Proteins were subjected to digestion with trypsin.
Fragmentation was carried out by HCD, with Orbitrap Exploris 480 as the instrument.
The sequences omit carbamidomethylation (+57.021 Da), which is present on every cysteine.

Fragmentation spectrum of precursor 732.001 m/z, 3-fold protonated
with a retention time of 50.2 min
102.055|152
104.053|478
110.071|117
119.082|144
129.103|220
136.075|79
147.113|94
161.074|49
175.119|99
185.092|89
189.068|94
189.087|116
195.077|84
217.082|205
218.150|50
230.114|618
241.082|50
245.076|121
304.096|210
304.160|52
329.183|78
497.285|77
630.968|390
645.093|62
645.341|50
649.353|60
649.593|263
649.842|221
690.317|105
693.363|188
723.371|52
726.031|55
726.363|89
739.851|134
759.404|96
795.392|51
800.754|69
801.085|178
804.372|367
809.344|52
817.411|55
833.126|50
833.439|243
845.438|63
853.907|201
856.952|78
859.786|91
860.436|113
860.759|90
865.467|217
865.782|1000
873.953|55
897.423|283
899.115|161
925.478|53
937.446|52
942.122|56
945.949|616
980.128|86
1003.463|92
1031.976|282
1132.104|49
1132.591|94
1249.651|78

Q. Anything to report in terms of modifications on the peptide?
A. None to report.

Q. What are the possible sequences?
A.
1. MGDPSVEVTEENRDASQMAK (prob. 99%)

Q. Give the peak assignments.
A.
- y1, 147.113
- y2, 218.150
- y12^2, 690.317
- y13^2, 739.851
- y14^2, 804.372
- y15^2, 853.907
- y16^2, 897.423
- y17^2, 945.949
- y17^3, 630.968
- y18^2, 1003.463
- y19^2, 1031.976
- b2, 189.068
- b3, 304.096
- y1-H2O, 129.103
- a2, 161.074
- imm. E, 102.055
- imm. M, 104.053